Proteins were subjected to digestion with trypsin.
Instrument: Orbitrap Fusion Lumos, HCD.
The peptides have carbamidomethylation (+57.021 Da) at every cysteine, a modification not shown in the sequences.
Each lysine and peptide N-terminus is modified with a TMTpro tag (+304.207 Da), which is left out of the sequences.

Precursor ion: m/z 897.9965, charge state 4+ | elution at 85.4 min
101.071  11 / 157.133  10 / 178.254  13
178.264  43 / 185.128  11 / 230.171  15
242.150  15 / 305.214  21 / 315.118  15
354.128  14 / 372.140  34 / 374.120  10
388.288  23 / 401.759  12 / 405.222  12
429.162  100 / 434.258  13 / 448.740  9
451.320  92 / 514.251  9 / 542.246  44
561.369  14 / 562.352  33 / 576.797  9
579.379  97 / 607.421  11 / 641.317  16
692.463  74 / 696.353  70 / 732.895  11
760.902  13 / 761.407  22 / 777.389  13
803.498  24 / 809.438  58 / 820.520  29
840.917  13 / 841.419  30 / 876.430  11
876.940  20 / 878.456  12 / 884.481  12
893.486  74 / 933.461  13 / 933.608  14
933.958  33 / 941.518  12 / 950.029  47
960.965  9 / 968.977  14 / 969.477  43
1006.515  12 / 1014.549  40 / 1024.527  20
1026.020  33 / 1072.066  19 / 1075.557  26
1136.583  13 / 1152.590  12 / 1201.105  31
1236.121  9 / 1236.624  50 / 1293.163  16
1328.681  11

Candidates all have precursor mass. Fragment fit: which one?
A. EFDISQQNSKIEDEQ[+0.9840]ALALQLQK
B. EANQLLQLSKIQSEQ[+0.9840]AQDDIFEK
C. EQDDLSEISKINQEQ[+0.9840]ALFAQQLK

A, EFDISQQNSKIEDEQ[+0.9840]ALALQLQK. Ion types: b and y; matched: 19 for A, 2 for B and 4 for C.

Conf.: 98%
Fragment matches: 101.071 [Q immonium], 157.133 [internal AL-CO], 185.128 [internal AL], 242.150 [internal LQ], 305.214 [cleaved tag], 374.120 [internal EDE], 434.258 [b1+], 451.320 [y1+], 561.369 [y2-H2O+], 562.352 [y2-NH3+], 579.379 [y2+], 692.463 [y3+], 696.353 [b3+], 803.498 [y4-NH3+], 809.438 [b4+], 820.520 [y4+], 878.456 [b5-H2O+], 884.481 [b10-H2O++], 893.486 [b10++], 933.608 [y5+], 941.518 [b11-NH3++], 950.029 [b11++], 1006.515 [b6-H2O+], 1014.549 [b12++], 1024.527 [b6+], 1072.066 [b13++], 1136.583 [b14++], 1152.590 [b7+], 1201.105 [b15++], 1236.624 [b16++], 1293.163 [b17++], 1328.681 [b18++]